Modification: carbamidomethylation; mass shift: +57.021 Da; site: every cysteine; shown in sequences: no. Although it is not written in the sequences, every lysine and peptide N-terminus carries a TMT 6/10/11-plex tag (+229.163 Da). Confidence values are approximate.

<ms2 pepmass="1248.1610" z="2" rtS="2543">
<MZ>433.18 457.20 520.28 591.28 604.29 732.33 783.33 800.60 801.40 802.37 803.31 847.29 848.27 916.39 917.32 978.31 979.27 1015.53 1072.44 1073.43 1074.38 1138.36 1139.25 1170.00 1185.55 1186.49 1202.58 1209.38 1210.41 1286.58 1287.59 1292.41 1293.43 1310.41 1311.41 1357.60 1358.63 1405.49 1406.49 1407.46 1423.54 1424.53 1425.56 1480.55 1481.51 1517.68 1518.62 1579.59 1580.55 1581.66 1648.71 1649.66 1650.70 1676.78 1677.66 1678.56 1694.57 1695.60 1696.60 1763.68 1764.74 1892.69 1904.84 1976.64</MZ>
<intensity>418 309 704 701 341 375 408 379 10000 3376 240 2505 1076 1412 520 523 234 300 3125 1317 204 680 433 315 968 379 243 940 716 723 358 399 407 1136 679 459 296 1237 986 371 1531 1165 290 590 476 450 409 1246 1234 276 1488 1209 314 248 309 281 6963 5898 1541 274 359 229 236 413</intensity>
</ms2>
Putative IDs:
#1 VQFQDMCATIGVDPLASGK - firm, 99%
Intensity explained: 90%
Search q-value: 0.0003
Source protein: Vacuolar-sorting protein SNF8 (SNF8, Q96H20)
Observed mass: 2494.307 Da
Order not fixed by the main ion series: V1-Q2, P14-L15, G18-K19
Fragment annotation: y6 (801.40); b13 (1694.57); b13 13C (1695.60); y6 13C (802.37); y9 (1072.44); b5 (847.29); b10 (1423.54); y14 (1648.71); y7 (916.39); y9 13C (1073.43); b12 (1579.59); b10-H2O (1405.49); b12 13C (1580.55); y14 13C (1649.66); b10 13C (1424.53); b9 (1310.41); b5 13C (848.27); y10 (1185.55); b8 (1209.38); y11 (1286.58); b8 13C (1210.41); y3 (520.28); y4 (591.28); b7 (1138.36); b9 13C (1311.41); b11 (1480.55); b6 (978.31); y7 13C (917.32); b11 13C (1481.51); y12 (1357.60); y13 (1517.68); b7 13C (1139.25); y2 (433.18); y13 13C (1518.62); y6-H2O (783.33); b9-NH3 (1293.43); b9-H2O (1292.41); y10 13C (1186.49); b4 (732.33); y11 13C (1287.59); b3 (604.29); b13-NH3 (1677.66); b2 (457.20); y8 (1015.53); y12 13C (1358.63); b13-NH3 13C (1678.56); b13-H2O (1676.78); b15 (1904.84); b6 13C (979.27)

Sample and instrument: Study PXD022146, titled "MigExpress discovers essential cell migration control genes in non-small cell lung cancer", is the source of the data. Taxonomy: Homo sapiens. Sample conditions: material: cultured cells (cell lysate); medium: RPMI with 10% FBS. Protein cleavage by trypsin. Mass spectrometer Orbitrap Fusion Lumos, fragmentation CID. The fragment scans are low resolution (about ±0.5 m/z).